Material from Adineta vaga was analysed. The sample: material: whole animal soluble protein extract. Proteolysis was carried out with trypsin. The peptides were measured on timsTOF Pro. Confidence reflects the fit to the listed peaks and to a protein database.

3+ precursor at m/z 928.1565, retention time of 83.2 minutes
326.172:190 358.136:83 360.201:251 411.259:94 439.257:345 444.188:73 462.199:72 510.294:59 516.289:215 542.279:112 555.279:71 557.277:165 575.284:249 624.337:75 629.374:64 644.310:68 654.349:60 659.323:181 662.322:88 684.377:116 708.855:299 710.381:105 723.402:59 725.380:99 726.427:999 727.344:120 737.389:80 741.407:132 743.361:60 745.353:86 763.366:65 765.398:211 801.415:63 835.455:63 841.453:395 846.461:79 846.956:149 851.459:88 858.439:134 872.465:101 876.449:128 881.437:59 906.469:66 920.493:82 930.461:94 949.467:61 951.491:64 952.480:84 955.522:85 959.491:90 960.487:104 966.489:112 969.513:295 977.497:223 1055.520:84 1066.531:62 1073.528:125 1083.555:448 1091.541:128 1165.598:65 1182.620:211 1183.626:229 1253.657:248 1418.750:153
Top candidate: MSAATLSTLTNPEVIAVNQDPLGVQGR
Chance of being right: 0.99
Formula: C118H200N34O41S
Theoretical neutral mass: 2781.4331 Da
Matched intensity: 69%
Measured neutral mass: 2781.448 Da
Annotation:
326.172 190 int(PEV)
358.136 83 int(NQD)
360.201 251 y3
411.259 94 ?
439.257 345 int(PEVI)
444.188 73 b5-H2O
462.199 72 b5
510.294 59 int(PEVIA)
516.289 215 y5
542.279 112 y10++
555.279 71 ?
557.277 165 b6-H2O
575.284 249 b6
624.337 75 ?
629.374 64 y6
644.310 68 b7-H2O
654.349 60 ?
659.323 181 ?
662.322 88 b7
684.377 116 ?
708.855 299 ?
710.381 105 ?
723.402 59 ?
725.380 99 ?
726.427 999 y7
727.344 120 ?
737.389 80 ?
741.407 132 ?
743.361 60 ?
745.353 86 b8-H2O
763.366 65 b8
765.398 211 ?
801.415 63 ?
835.455 63 ?
841.453 395 y8
846.461 79 y16++
846.956 149 y16++ M+1
851.459 88 ?
858.439 134 b9-H2O
872.465 101 ?
876.449 128 b9
881.437 59 ?
906.469 66 ?
920.493 82 ?
930.461 94 ?
949.467 61 ?
951.491 64 y9-H2O
952.480 84 y9-NH3
955.522 85 ?
959.491 90 b10-H2O
960.487 104 b10-H2O M+1
966.489 112 ?
969.513 295 y9
977.497 223 b10
1055.520 84 ?
1066.531 62 y10-NH3
1073.528 125 b11-H2O
1083.555 448 y10
1091.541 128 b11
1165.598 65 y11-NH3
1182.620 211 y11
1183.626 229 y11 M+1
1253.657 248 y12
1418.750 153 ?